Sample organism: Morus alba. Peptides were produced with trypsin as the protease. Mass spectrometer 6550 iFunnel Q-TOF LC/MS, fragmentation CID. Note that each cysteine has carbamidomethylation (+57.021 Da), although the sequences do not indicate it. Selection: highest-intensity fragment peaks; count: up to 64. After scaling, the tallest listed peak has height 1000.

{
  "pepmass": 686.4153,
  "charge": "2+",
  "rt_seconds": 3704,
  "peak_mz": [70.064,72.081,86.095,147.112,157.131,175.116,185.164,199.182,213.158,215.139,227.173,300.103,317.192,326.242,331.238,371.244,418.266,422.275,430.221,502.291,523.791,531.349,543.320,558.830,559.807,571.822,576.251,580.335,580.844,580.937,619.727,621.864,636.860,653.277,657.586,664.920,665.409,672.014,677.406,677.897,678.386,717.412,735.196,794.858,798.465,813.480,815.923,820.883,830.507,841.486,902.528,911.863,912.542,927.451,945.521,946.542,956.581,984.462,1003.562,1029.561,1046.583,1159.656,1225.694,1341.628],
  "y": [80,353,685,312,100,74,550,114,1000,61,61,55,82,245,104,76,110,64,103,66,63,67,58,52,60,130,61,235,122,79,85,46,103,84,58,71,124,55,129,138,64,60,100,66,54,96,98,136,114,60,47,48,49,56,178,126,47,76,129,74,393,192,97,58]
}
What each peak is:
72.081	imm V
86.095	imm L/I
147.112	y1
185.164	a2
213.158	b2
215.139	internal-IT
227.173	internal-LI
326.242	b3
331.238	y3
418.266	y4
523.791	y9 2+
531.349	y5
571.822	y10-NH3 2+
580.335	y10 2+
677.406	precursor-H2O 2+
677.897	precursor-NH3 2+
813.480	y7-NH3
830.507	y7
841.486	b7
945.521	y8
1029.561	y9-NH3
1046.583	y9
1159.656	y10
1225.694	b11
Proposed peptide: VLITDQK[Carbamyl]ISAIK
Certainty: 85%
Other candidates: anything else (15%)
PTMs: carbamylation on K7
Molecular formula: C61H110N16O19
Calculated mass: 1370.8133 Da
Precursor error: +2.0 ppm
Matched intensity: 64%
Backbone bonds with an ion: 8 of 11
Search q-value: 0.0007
From protein: RuBisCO large subunit-binding protein subunit alpha (L484_007494, W9SAI5)
Residues: 263-274
Observed mass: 1370.816 Da